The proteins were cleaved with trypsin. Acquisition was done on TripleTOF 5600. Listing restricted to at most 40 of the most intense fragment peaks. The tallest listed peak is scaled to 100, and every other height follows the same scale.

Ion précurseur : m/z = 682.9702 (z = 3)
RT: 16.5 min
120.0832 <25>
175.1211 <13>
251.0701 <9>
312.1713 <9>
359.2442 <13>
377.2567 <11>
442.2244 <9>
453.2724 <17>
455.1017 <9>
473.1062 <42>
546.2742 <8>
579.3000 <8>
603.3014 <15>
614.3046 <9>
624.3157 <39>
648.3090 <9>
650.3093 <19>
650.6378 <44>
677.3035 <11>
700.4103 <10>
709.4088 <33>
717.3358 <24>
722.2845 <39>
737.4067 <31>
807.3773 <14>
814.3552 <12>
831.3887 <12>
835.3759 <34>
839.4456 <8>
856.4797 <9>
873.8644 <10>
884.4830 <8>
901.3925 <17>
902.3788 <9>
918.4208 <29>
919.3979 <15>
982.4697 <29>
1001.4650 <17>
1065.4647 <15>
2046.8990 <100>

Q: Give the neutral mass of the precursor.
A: (m/z − 1.00728) × 3 = 2045.889 Da.

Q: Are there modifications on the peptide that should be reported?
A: Modified: yes (phosphorylation on S4 and oxidation on M9).

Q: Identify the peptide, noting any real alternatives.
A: RLNS[Phospho]GNLFM[Oxidation]SNNGSFHR
Probability: 0.99
Other contenders: none

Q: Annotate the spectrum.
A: 120.0832 imm. F | 175.1211 y1 | 442.2244 y3-NH3 | 546.2742 y4 | 603.3014 y5 | 624.3157 b6-H3PO4 | 650.3093 p-H3PO4+++ | 677.3035 p-NH3+++ | 717.3358 y6 | 722.2845 b6 | 737.4067 b7-H3PO4 | 814.3552 y7-NH3 | 831.3887 y7 | 835.3759 b7 | 884.4830 b8-H3PO4 | 901.3925 y8-NH3 | 918.4208 y8 | 982.4697 b8 | 1065.4647 y9 | 2046.8990 p

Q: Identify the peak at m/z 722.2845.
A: The peak at m/z 722.2845 comes from b6, that is, the first 6 residues (RLNSGN), charge 1+.

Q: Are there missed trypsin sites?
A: Cleavage did not occur after R1; the total is 1.

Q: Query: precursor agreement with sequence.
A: Theory gives m/z 682.9703; the error is then -0.2 ppm.

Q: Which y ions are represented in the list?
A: y1, y4, y5, y6, y7, y8 and y9.